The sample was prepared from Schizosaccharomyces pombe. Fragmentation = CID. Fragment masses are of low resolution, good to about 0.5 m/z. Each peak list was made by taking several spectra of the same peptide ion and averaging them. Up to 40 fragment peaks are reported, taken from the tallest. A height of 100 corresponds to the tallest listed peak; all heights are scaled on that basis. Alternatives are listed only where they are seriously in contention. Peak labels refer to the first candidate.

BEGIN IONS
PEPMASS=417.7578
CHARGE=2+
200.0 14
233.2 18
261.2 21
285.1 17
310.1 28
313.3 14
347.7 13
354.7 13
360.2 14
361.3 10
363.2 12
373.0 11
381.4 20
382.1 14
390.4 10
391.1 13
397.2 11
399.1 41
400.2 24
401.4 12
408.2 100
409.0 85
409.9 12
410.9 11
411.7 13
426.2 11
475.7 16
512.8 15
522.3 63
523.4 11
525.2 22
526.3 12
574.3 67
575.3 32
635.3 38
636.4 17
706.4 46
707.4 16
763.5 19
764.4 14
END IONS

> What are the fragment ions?
y2 = 310.1; y4 = 522.3; y5 = 635.3; y6 = 706.4; y7 = 763.5; b3 = 200.0; b5 = 426.2; b6 = 525.2; y3-H2O = 391.1; a4 = 285.1; y4 isotope = 523.4; y5 isotope = 636.4; y6 isotope = 707.4

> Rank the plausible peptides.
1. AGALLVYK	99%